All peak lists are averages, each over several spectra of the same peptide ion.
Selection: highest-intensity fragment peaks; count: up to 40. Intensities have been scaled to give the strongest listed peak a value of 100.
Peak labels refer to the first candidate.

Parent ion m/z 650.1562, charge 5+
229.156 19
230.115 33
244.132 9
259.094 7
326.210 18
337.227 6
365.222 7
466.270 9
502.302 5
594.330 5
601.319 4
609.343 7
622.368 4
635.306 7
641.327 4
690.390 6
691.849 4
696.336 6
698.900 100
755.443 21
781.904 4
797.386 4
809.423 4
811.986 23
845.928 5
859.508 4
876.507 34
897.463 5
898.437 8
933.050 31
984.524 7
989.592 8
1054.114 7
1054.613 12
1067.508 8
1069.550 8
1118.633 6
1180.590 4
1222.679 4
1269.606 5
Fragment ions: 259.094 internal EE | 466.270 y11^3 | 502.302 y4 | 622.368 y15^3 | 635.306 b11^2 | 690.390 y11-NH3^2 | 691.849 b12^2 | 698.900 y11^2 | 755.443 y12^2 | 811.986 y13^2 | 859.508 y7 | 876.507 y14^2 | 898.437 b8 | 933.050 y15^2 | 989.592 y16^2 | 1054.114 y17^2 | 1054.613 y17^2+i | 1118.633 y18^2 | 1269.606 b11
Rank 1: TTN[Deamidated]THTLQIEEILELLPHRFPFLLVDR
Assignment confidence: very likely
Other contenders: none
Modifications: deamidation on N3
Theoretical neutral mass: 3245.7448 Da
Protein: 3-hydroxyacyl-[acyl-carrier-protein] dehydratase FabZ (fabZ, P0A6Q6)
Location: 2-28
Residues the ladder does not order: T1-Q8, P17-F20, P21-L23, L24-R27

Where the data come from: This sample is of Escherichia coli origin. Fragmentation was carried out by HCD.